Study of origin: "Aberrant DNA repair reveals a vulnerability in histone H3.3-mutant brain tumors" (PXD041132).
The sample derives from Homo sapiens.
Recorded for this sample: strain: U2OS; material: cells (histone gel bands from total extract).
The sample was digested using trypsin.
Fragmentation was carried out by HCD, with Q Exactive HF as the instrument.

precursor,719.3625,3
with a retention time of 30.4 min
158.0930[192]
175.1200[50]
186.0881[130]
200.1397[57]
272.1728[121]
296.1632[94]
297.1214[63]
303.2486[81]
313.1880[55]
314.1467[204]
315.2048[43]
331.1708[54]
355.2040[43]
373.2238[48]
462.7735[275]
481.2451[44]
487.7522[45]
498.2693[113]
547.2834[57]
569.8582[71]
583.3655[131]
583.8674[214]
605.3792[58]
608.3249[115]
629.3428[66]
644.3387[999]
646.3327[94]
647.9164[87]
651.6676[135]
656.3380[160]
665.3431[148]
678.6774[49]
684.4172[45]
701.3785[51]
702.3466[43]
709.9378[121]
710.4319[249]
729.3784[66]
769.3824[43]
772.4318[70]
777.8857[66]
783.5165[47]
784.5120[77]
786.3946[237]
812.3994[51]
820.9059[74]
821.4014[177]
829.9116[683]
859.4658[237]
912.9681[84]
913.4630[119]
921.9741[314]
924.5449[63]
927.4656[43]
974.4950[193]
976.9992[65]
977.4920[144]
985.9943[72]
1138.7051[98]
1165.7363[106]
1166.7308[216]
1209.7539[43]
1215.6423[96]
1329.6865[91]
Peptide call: NAQK(+56.03)SNQNGK(+56.03)DSKPSSTPR
Reliability: 90%
Mods: propionylation on K4 and propionylation on K10; Theoretical neutral mass: 2155.0618 Da; Precursor error: +1.8 ppm; Explained intensity: 65%; Organism: Homo sapiens; Measured neutral mass: 2155.066 Da; Order not shown by the fragments: N1-A2, G9-K10
Peak assignments: 158.0930 a2 | 175.1200 y1 | 186.0881 b2 | 272.1728 y2 | 297.1214 b3-NH3 | 313.1880 internal QK(+56.03) | 314.1467 b3 | 373.2238 y3 | 481.2451 b4-NH3 | 487.7522 y9²⁺ | 498.2693 b4 | 547.2834 y5 | 608.3249 y11²⁺ | 644.3387 y6 | 656.3380 y12-H2O²⁺ | 665.3431 y12²⁺ | 729.3784 y13²⁺ | 772.4318 y7 | 777.8857 y14-NH3²⁺ | 786.3946 y14²⁺ | 820.9059 y15-H2O²⁺ | 821.4014 y15-NH3²⁺ | 829.9116 y15²⁺ | 859.4658 y8 | 912.9681 y16-H2O²⁺ | 913.4630 y16-NH3²⁺ | 921.9741 y16²⁺ | 974.4950 y9 | 976.9992 y17-H2O²⁺ | 977.4920 y17-NH3²⁺ | 985.9943 y17²⁺ | 1215.6423 y11 | 1329.6865 y12